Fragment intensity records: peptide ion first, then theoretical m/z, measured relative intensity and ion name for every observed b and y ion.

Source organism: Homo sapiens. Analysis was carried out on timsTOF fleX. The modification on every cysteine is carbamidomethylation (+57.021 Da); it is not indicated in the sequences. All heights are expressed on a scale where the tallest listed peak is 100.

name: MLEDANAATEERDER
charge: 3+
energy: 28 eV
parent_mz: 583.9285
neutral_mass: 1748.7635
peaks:
'245.132': 27 = b2+; '304.162': 29 = y2+
'374.174': 5 = b3+; '419.188': 24 = y3+
'467.715': 25 = y7++; '503.233': 37 = y8++
'538.752': 38 = y9++; '575.290': 27 = y4+
'595.773': 40 = y10++; '631.292': 46 = y11++
'688.805': 100 = y12++; '704.332': 27 = y5+
'745.319': 15 = b7+; '753.327': 91 = y13++
'809.869': 49 = y14++; '917.403': 15 = b9+
'1005.460': 27 = y8+

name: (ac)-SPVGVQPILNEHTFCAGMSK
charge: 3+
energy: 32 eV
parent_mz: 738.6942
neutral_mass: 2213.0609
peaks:
'365.185': 62 = y3+; '383.193': 43 = b4+
'422.207': 23 = y4+; '482.261': 49 = b5+
'519.728': 63 = y9++; '610.320': 35 = b6+
'653.275': 63 = y6+; '697.813': 94 = y12++
'754.355': 62 = y13++; '802.882': 100 = y14++
'866.911': 63 = y15++; '901.391': 58 = y8+
'916.445': 83 = y16++; '944.956': 68 = y17++
'990.969': 56 = b18++; '994.490': 67 = y18++
'1167.492': 52 = y10+; '1281.535': 38 = y11+

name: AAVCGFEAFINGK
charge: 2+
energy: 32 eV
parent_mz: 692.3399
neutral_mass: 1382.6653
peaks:
'242.150': 19 = b3+; '606.270': 43 = b6+
'649.367': 44 = y6+; '735.313': 48 = b7+
'778.409': 67 = y7+; '806.350': 57 = b8+
'925.478': 44 = y8+; '953.419': 59 = b9+
'982.499': 100 = y9+; '1066.503': 25 = b10+
'1142.530': 56 = y10+

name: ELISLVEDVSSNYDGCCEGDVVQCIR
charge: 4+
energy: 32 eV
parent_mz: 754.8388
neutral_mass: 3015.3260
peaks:
'243.134': 30 = b2+; '288.203': 22 = y2+
'338.184': 81 = y5++; '356.218': 38 = b3+
'387.718': 42 = y6++; '443.250': 33 = b4+
'445.232': 30 = y7++; '448.234': 42 = y3+
'473.742': 30 = y8++; '538.264': 22 = y9++
'556.334': 34 = b5+; '576.292': 100 = y4+
'618.279': 19 = y10++; '655.403': 85 = b6+
'675.361': 97 = y5+; '698.294': 27 = y11++
'726.805': 27 = y12++; '774.429': 51 = y6+
'784.319': 30 = y13++; '784.445': 34 = b7+
'865.850': 49 = y14++; '889.456': 56 = y7+
'899.472': 51 = b8+; '922.872': 21 = y15++
'946.477': 58 = y8+; '966.388': 24 = y16++
'998.540': 51 = b9+; '1009.904': 46 = y17++
'1075.520': 11 = y9+; '1085.573': 17 = b10+
'1116.951': 48 = y19++; '1172.604': 37 = b11+
'1235.551': 10 = y10+; '1286.647': 25 = b12+
'1331.065': 24 = y23++; '1449.711': 9 = b13+
'1452.603': 12 = y12+

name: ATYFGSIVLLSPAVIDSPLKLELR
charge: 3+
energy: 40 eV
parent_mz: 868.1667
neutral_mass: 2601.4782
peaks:
'288.203': 13 = y2+; '336.155': 17 = b3+
'417.246': 9 = y3+; '478.300': 25 = y8++
'483.224': 45 = b4+; '530.330': 14 = y4+
'540.245': 12 = b5+; '592.356': 14 = y10++
'627.277': 12 = b6+; '641.890': 15 = y11++
'658.425': 12 = y5+; '725.935': 20 = y13++
'740.361': 17 = b7+; '769.451': 81 = y14++
'825.993': 51 = y15++; '839.430': 16 = b8+
'868.561': 21 = y7+; '882.535': 56 = y16++
'932.069': 100 = y17++; '952.514': 8 = b9+
'955.594': 15 = y8+; '988.611': 31 = y18++
'1032.127': 15 = y19++; '1060.638': 53 = y20++
'1065.598': 11 = b10+; '1070.620': 6 = y9+
'1134.172': 18 = y21++; '1152.630': 5 = b11+
'1183.704': 10 = y10+; '1215.704': 14 = y22++
'1282.773': 17 = y11+; '1353.810': 6 = y12+
'1450.863': 40 = y13+; '1537.895': 7 = y14+